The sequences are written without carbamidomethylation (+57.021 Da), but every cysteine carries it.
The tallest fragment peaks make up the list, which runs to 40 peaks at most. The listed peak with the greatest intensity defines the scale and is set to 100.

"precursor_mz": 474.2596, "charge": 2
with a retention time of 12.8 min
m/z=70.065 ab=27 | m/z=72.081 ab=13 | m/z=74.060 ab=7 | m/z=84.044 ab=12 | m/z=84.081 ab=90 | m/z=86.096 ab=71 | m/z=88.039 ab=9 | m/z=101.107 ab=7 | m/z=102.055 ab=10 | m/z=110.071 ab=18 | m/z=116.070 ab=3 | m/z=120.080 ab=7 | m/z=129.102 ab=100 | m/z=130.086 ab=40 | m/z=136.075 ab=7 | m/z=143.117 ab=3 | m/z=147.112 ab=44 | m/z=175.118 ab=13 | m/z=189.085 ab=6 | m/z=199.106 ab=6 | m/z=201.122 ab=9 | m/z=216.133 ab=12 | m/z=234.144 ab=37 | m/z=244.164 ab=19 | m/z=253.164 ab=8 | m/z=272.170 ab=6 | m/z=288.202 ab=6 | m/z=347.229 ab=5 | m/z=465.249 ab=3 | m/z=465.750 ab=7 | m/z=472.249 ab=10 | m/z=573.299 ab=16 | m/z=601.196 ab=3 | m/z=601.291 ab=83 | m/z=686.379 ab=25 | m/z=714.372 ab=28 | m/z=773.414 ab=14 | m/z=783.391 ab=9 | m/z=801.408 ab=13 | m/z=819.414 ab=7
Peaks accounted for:
84.044 → immonium E-H2O
84.081 → immonium K-NH3
86.096 → immonium L/I
88.039 → immonium D
101.107 → immonium K
102.055 → immonium E
129.102 → y1-H2O
130.086 → y1-NH3
147.112 → y1
201.122 → internal-LS
216.133 → y2-H2O
234.144 → y2
253.164 → b2-NH3
347.229 → y3
465.249 → precursor-H2O^2+
465.750 → precursor-NH3^2+
472.249 → b4
573.299 → a5
601.291 → b5
686.379 → a6
714.372 → b6
773.414 → a7
783.391 → b7-H2O
801.408 → b7
Hits:
  LRDSELSK: 0.95
Chemical formula: C39H70N12O15 | Monoisotopic mass: 946.5084 Da | Mass error: -3.9 ppm | Intensity explained: 81% | Backbone bonds with an ion: 4 of 7 | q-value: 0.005 | Neutral mass: 946.505 Da | Residues the ladder does not order: L1-S4

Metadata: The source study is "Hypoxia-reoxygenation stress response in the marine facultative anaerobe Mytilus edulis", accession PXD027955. Sample species: Mytilus edulis. Conditions of this sample: material: digestive gland mitochondria; extract: phosphoprotein enrichment; treatment: normoxic control. Digestion: trypsin. The instrument was Q Exactive.